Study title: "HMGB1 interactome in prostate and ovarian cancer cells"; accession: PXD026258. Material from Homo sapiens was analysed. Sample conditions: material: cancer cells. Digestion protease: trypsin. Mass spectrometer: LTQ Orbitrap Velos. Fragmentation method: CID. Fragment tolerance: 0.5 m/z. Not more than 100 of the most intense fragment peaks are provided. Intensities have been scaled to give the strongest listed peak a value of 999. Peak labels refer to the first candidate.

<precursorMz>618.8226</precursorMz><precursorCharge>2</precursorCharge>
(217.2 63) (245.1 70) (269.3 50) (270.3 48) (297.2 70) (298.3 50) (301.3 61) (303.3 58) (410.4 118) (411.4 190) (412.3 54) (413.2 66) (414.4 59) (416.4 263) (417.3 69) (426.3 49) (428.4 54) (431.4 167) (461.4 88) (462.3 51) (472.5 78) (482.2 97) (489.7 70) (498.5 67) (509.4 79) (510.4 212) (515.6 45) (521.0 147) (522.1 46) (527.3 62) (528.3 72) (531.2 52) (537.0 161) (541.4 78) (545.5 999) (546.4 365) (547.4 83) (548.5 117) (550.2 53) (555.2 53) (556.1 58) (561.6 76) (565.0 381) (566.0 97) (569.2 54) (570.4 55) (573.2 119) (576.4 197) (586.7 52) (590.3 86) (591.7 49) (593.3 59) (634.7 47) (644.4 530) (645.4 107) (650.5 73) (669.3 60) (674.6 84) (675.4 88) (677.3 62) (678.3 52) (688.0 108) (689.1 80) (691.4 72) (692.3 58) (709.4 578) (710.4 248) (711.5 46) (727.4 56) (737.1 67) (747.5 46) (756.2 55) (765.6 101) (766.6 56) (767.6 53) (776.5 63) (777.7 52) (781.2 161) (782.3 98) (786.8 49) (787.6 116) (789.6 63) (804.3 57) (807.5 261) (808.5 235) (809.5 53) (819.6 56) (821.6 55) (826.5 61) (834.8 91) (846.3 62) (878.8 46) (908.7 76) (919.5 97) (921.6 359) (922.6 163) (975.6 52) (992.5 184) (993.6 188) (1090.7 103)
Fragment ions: 545.5: y4+ or y9++, 644.4: y5+, 921.6: y7+, 416.4: y3+, 807.5: y6+, 576.4: b5-NH3+, 992.5: y8+, 922.6: y7+ isotope, 645.4: y5+ isotope, 1090.7: b9+, 675.4: b6-NH3+, 461.4: y7++, 245.1: b2+, 417.3: y3+ isotope, 413.2: b4-NH3+, 789.6: y6-H2O+, 217.2: a2+, 593.3: b5+, 303.3: y2+
Interpretation: FPANYVELRQ
Estimated confidence: near certain, 99%
Modified residues: none
Molecular formula: C57H85N15O16
Cleavages seen: 7 of 9
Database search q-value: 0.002
Protein: Src substrate cortactin (CTTN, Q14247)
Residues: 541-550
Taxon: Homo sapiens
Observed mass: 1235.631 Da
Cleavage: one end was not made by the enzyme